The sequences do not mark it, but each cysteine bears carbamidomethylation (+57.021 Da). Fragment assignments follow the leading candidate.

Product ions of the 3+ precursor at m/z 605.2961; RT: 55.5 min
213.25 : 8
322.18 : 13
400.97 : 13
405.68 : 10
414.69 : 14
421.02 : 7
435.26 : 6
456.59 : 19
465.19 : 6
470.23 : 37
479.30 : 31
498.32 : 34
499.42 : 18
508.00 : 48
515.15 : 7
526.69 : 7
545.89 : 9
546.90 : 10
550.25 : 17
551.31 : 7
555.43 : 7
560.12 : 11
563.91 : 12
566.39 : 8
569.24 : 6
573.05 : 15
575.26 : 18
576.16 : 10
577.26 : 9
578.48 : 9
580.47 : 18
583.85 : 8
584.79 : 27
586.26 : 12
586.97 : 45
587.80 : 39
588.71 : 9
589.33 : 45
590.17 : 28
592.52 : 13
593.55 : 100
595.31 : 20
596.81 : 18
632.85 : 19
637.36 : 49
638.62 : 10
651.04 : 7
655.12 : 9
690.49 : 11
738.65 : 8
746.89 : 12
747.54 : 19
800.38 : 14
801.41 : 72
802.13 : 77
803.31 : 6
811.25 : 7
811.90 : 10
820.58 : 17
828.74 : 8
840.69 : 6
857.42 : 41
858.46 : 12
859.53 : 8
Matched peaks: {"322.18": "y2", "435.26": "y3", "550.25": "y4", "637.36": "y5", "800.38": "y6", "400.97": "y6 2+", "857.42": "y7", "573.05": "y10 2+", "555.43": "b5", "414.69": "b8 2+", "479.30": "b9 2+", "508.00": "b10 2+", "589.33": "b11 2+", "632.85": "b12 2+", "690.49": "b13 2+", "746.89": "b14 2+", "470.23": "b9-H2O 2+", "580.47": "b11-H2O 2+", "820.58": "b15 2+ or y15-H2O 2+", "551.31": "y4 iso1", "858.46": "y7 iso1"}
Putative peptide: RVIGEDGTEGYSDLFR (99%)
Modifications: none
Monoisotopic mass: 1812.8642 Da
Error: +1.2 ppm
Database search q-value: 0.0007
Taxon: Mus musculus
Residues the ladder does not order: R1-E5, G7-T8, F15-R16

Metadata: Taxon: Mus musculus. Sample details: material: brain cortex; time: embryonic day 18. Cleaved with trypsin. MS instrument: Orbitrap Exploris 480 | fragmentation: CID. Expect fragment mass errors of up to 0.5 m/z.